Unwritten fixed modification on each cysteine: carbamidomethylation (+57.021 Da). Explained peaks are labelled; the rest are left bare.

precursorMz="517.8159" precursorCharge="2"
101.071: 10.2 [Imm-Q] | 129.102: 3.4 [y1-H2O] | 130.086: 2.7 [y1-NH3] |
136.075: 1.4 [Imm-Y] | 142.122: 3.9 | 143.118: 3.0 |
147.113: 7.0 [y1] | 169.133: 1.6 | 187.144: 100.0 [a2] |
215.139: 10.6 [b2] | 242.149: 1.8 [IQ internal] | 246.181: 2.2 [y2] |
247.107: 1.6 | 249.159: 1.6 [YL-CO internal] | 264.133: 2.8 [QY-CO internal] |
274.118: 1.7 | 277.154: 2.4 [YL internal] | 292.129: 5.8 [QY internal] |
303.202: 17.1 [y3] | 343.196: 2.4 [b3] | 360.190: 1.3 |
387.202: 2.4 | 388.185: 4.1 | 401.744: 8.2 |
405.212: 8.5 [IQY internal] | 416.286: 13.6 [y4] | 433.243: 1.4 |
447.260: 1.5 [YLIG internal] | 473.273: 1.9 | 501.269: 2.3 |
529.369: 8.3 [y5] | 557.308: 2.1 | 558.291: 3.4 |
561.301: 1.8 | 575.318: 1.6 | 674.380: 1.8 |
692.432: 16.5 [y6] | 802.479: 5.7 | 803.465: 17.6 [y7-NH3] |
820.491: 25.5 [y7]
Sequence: TIQYLIGVK (99%)
Calculated monoisotopic mass: 1033.6172 Da
Precursor mass error: +0.1 ppm
Intensity explained: 84%
Bond coverage: 7 of 8
Protein match: DNA-directed RNA polymerase subunit beta (rpoB, B9L7J6)
Residues: 439-447
Residues whose order the peaks leave open: T1-I2

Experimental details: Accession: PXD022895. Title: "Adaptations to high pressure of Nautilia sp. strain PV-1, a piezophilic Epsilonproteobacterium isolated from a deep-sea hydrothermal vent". Source species: Nautilia sp. PV-1. The study examines how hydrostatic pressure affects protein expression in a piezophilic, thermophilic, chemolithoautotrophic deep-sea vent bacterium. Cells were grown in a high-pressure continuous culture at high pressure (20 MPa) and low pressure, and in low-pressure batch culture, and compared by label-free spectral-counting proteomics with two biological and two technical replicates. Experimental condition: strain: PV-1; material: cells; genome: NZ_CP026530. The sample was digested using trypsin. MS used: Q Exactive HF.